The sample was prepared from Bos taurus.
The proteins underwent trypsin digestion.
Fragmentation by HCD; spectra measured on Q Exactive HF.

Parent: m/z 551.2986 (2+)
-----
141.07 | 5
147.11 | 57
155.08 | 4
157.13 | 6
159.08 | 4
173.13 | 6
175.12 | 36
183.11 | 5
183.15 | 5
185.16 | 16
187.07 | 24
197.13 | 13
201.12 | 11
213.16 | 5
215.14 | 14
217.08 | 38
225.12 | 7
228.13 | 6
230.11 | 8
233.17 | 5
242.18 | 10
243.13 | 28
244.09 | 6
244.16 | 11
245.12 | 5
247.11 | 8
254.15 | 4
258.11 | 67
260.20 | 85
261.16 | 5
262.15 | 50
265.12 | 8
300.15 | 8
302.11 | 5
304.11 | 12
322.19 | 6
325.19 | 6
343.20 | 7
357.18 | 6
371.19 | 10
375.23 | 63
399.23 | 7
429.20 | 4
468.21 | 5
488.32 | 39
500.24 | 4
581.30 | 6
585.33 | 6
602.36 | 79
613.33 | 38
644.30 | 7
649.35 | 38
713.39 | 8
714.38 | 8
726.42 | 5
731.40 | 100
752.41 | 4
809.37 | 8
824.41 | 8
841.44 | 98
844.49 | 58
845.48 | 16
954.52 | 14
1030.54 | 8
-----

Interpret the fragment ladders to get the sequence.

Neutral precursor mass: 1100.583 Da, from m/z 551.2986 at charge 2+.

For the y series, read from the C-terminus and start from water plus a proton (19.018):
y1 175.12: +156.10 = R
y2 262.15: +87.03 = S
y3 375.23: +113.08 = L/I
y4 488.32: +113.09 = L/I
y5 602.36: +114.04 = N
y6 731.40: +129.04 = E
y7 844.49: +113.09 = L/I
MH+ minus the last y ion: 257.10 = tentatively A + W, or C(+57.02) + P, or E + Q, order unknown

For the b series, read from the N-terminus and start from a proton (1.007):
b? 258.11: +257.10 = tentatively A + W, or C(+57.02) + P, or E + Q, order unknown
b? 371.19: +113.08 = L/I
b? 500.24: +129.05 = E

Sequence with mass gaps: {257.10}LENLLSR. Leu and Ile weigh the same, so both are written L.

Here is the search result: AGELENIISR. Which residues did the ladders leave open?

Gap 257.10 -> AGE (257.101)
Calculated mass 1100.583 Da; observed 1100.583 Da.

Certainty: high, 99%
Marked peaks: 731.40 = y_6; 602.36 = y_5; 258.11 = b_3; 375.23 = y_3; 844.49 = y_7; 262.15 = y_2; 488.32 = y_4; 175.12 = y_1; 243.13 = int EL; 187.07 = int GE; 215.14 = int EL-CO; 201.12 = int IS; 371.19 = b_4; 300.15 = int GEL; 230.11 = a_3; 714.38 = y_6-NH3; 713.39 = y_6-H2O; 343.20 = a_4; 225.12 = int EL-H2O; 585.33 = y_5-NH3; 228.13 = int NI; 244.09 = int EN; 173.13 = int IS-CO; 357.18 = int LEN; 245.12 = y_2-NH3; 183.11 = int IS-H2O; 159.08 = int GE-CO; 500.24 = b_5; 429.20 = int GELE